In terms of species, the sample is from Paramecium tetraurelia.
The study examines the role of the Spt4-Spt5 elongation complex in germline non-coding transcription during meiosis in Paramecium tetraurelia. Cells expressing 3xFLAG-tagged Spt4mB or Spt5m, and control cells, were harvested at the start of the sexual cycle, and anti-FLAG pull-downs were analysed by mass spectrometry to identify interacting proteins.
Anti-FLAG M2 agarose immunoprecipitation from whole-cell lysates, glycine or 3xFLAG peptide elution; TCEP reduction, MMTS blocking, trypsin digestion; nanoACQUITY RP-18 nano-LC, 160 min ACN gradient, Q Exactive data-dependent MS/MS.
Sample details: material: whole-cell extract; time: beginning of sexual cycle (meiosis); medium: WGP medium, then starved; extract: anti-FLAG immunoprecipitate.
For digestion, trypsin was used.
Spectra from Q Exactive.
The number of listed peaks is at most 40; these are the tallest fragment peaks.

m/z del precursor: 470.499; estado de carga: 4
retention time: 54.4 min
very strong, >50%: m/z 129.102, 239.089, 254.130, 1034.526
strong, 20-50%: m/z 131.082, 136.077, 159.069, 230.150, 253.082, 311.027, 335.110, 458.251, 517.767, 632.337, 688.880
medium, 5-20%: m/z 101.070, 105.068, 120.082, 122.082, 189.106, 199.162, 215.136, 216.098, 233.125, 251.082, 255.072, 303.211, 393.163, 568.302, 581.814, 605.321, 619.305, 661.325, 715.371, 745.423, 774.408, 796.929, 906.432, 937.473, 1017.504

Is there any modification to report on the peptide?
The answer is no.

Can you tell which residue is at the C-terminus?
K, that is, lysine.

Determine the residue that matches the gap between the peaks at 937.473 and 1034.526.
The gap amounts to 97.053; the matching residue is proline (P) at residue mass 97.053.

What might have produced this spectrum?
ASQCIITKPYLNEDRK (almost certain)

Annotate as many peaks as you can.
ion	m/z
y8	1034.53
y1-H2O	129.10
y8^2+	517.77
Imm-Y	136.08
y11^2+	688.88
y10^2+	632.34
a2	131.08
y5	661.33
y6	774.41
y9^2+	581.81
Imm-Q	101.07
y13^2+	796.93
y7	937.47
y12^2+	745.42
y8-NH3	1017.50
y2	303.21

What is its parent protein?
KOW domain-containing protein (GSPATT00024549001, A0E951), residues 100 to 115 (not unique: other genes encoding it, 3).

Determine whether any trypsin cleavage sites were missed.
1, on the C-terminal side of R15.